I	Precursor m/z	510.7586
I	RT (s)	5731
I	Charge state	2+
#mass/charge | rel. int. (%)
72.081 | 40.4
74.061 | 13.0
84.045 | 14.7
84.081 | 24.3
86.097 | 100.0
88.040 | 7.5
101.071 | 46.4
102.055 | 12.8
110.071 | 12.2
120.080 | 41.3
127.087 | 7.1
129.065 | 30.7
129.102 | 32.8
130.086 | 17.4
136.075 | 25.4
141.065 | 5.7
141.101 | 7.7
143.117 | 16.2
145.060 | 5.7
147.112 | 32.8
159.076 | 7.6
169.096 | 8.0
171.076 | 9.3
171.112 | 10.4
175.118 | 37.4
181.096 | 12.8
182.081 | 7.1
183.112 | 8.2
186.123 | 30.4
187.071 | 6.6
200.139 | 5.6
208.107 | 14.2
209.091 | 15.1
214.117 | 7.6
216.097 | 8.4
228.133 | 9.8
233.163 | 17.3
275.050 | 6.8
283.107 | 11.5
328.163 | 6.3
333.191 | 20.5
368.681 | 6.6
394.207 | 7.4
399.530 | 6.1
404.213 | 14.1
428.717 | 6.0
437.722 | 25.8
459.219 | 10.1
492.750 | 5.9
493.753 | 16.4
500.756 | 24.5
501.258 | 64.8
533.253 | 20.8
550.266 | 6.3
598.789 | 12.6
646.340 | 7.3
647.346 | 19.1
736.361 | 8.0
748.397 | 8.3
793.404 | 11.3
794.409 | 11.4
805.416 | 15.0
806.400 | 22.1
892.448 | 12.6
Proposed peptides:
* GASGTSNIWK: 99%
Modifications: none
Molecular formula: C44H69N13O15
Error: -0.9 ppm
Matched intensity: 38%
Bonds covered: 6 of 9
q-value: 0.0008
Neutral mass: 1019.503 Da
Residues whose order the peaks leave open: G1-A2, S6-I8
Assigned peaks: y1 = 147.112 | y2 = 333.191 | y5 = 647.346 | y6 = 748.397 | y7 = 805.416 | y8 = 892.448 | b2 = 129.065 | b3 = 216.097 | y1-H2O = 129.102 | y1-NH3 = 130.086 | y7-H2O++ = 394.207 | y8-H2O++ = 437.722 | a2 = 101.071 | imm(T) = 74.061 | imm(K-NH3) = 84.081 | imm(L/I) = 86.097

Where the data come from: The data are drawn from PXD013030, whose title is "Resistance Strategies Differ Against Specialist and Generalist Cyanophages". Sample conditions: organism: Synechococcus; treatment: cyanophage infection. Proteolysis was carried out with trypsin. The spectra come from Q Exactive, and fragmentation was by HCD.